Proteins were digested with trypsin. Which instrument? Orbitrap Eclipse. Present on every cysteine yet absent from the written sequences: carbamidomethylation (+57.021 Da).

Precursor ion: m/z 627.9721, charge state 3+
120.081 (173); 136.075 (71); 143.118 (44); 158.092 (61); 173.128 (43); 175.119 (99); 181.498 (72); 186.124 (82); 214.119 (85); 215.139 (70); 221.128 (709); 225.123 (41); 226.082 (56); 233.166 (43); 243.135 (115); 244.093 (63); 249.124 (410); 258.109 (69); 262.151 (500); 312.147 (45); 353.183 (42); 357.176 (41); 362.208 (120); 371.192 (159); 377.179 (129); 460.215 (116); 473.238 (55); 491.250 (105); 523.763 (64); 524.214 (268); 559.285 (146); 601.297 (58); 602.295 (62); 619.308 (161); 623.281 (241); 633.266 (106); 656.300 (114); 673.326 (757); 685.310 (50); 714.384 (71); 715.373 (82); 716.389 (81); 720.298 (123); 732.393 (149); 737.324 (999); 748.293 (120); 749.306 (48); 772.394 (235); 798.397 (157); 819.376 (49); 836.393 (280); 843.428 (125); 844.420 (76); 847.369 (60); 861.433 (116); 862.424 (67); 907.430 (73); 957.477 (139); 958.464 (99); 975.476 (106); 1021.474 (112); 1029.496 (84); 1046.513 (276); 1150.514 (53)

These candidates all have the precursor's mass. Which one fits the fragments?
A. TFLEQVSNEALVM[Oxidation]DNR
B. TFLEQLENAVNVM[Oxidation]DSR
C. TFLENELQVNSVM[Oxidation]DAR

Candidate B, TFLEQLENAVNVM[Oxidation]DSR.

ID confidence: secure, 99%
Matched peaks:
imm(F): 120.08
y1-NH3: 158.09
y1: 175.12
internal VN-CO: 186.12
internal VN: 214.12
internal LE-CO: 215.14
a2: 221.13
internal LE-H2O: 225.12
internal EN-H2O: 226.08
internal LE: 243.14
internal EN: 244.09
b2: 249.12
internal EQ: 258.11
y2: 262.15
y5 2+: 312.15
internal LEQ-H2O: 353.18
internal LEN: 357.18
b3: 362.21
internal LEQ: 371.19
y3: 377.18
y4-CH4SO: 460.22
b4-H2O: 473.24
b4: 491.25
y4: 524.21
y5-CH4SO: 559.29
b5-H2O: 601.30
b5: 619.31
y5: 623.28
y6-CH4SO: 673.33
b6-H2O: 714.38
b6-NH3: 715.37
y6-NH3: 720.30
b6: 732.39
y6: 737.32
y7-CH4SO: 772.39
y7: 836.39
b7-H2O: 843.43
b7: 861.43
y8: 907.43
y9-CH4SO: 957.48
b8: 975.48
y9: 1021.47
b9-NH3: 1029.50
b9: 1046.51
y10: 1150.51